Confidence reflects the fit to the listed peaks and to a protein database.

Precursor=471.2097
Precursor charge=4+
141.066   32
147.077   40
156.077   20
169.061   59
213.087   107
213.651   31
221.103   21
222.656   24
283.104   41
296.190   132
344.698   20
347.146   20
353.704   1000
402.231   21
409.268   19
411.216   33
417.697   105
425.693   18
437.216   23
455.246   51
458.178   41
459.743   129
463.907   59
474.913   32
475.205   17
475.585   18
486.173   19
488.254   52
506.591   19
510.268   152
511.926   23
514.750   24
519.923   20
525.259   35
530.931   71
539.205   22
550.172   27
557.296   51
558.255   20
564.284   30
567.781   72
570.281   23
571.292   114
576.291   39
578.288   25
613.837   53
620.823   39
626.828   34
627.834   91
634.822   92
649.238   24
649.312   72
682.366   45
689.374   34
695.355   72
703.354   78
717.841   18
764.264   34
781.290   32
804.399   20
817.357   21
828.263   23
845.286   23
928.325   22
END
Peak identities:
m/z 353.704: y(5)^2
m/z 510.268: y(8)^2
m/z 459.743: y(7)^2
m/z 213.087: int. PD
m/z 649.312: y(10)^2
m/z 567.781: y(9)^2
m/z 169.061: b(2)-H2O
m/z 283.104: b(3)-H2O
m/z 576.291: y(4)-NH3
m/z 689.374: y(5)-NH3
m/z 411.216: y(6)^2
m/z 437.216: y(3)
m/z 845.286: b(7)-H2O
m/z 344.698: y(5)-H2O^2
m/z 804.399: y(6)-NH3
m/z 717.841: y(11)^2
Peptide call: EGNM[Oxidation]HYDTPDIRRFD (almost certain)
Chemical formula: C79H116N24O28S; Theoretical neutral mass: 1880.8112 Da; Mass error: -0.8 ppm; Explained intensity: 49%; Backbone bonds with an ion: 8 of 14; Protein: Neuropilin-2 (Nrp2, O35375); Protein positions: 550-564; Taxon: Mus musculus; Measured neutral mass: 1880.810 Da

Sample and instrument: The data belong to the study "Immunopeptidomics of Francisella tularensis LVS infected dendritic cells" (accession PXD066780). Measurement was carried out with no protease digestion. Mass spectrometer: Q Exactive.